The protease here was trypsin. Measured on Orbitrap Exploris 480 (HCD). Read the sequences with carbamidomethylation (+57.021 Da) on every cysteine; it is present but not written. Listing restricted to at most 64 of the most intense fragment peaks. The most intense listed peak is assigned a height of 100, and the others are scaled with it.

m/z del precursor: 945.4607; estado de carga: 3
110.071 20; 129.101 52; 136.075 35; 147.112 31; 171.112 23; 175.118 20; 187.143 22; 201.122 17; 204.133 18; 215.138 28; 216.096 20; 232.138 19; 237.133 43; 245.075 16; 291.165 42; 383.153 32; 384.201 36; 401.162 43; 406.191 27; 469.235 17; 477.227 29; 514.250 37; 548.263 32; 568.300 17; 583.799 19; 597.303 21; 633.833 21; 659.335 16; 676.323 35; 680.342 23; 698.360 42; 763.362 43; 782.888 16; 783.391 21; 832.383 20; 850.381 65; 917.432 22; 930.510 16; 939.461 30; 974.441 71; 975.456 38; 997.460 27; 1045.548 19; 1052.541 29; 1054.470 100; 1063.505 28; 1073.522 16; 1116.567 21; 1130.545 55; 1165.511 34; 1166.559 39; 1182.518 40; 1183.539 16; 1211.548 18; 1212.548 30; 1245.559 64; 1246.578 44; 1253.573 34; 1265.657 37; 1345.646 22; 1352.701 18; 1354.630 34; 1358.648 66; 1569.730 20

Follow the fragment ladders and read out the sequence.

The precursor's neutral mass is 2833.360 Da, given m/z 945.4607 and charge 3+.

The y series goes from the C-terminus, and its starting value is water plus a proton (19.018):
y1 147.112: +128.094 = K
y2 204.133: +57.021 = G
y3 291.165: +87.032 = S
y4 406.191: +115.026 = D
y5 477.227: +71.036 = A
y6 548.263: +71.036 = A
y? 676.323: +128.060 = a mass that would fit Q, or A + G
y? 763.362: +87.039 = S
y? 850.381: +87.019 = S
y? 997.460: +147.079 = F
y? 1054.470: +57.010 = G
y? 1182.518: +128.048 = Q
y? 1253.573: +71.055 = A
y? 1354.630: +101.057 = T
y? 1569.730: +215.100 = a mass that would fit N + T, or Q + S
MH+ exceeds the last y ion by 1264.64, corresponding to a gap, not read here

b ladder (N-terminus first), start = proton (1.007):
b2 237.133: +236.126 = a mass that would fit H + V
b3 384.201: +147.068 = F
b5 597.303: +213.102 = a mass that would fit N + V
b6 698.360: +101.057 = T
b? 939.461: +241.101 = a gap, not read here
b? 1052.541: +113.080 = L/I
b? 1265.657: +213.116 = a mass that would fit G + R, or N + V
b? 1352.701: +87.044 = S

Joining the ladders at b 1352.701 and y 1354.630: 128.04 = Q

These steps get as far as (236.126 Da)F(213.102 Da)T(241.101 Da)L(213.116 Da)SQTAQGFSS(128.060 Da)AADSGK, leaving the gaps open. L stands for leucine or isoleucine, which have the same mass.

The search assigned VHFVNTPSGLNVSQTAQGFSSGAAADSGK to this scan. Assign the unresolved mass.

- VH: calculated 236.127, observed 236.126
- VN: calculated 213.111, observed 213.102
- PSG: calculated 241.106, observed 241.101
- NV: calculated 213.111, observed 213.116
- GA: calculated 128.059, observed 128.060
The whole peptide comes to 2833.363 Da, against 2833.360 measured.

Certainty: 0.99
Annotation:
mz,ion
147.11,y1
204.13,y2
291.17,y3
406.19,y4
477.23,y5
548.26,y6
676.32,y8
763.36,y9
850.38,y10
997.46,y11
1054.47,y12
1182.52,y13
1253.57,y14
1354.63,y15
1569.73,y17
237.13,b2
384.20,b3
597.30,b5
698.36,b6
939.46,b9
1052.54,b10
583.80,b11²⁺
1265.66,b12
1352.70,b13
129.10,y1-H2O
832.38,y10-H2O
1165.51,y13-NH3
680.34,b6-H2O
782.89,b15-NH3²⁺
171.11,internal GL
216.10,internal NT
469.24,internal PSGLN
110.07,imm(H)
783.39,b15-NH3²⁺+i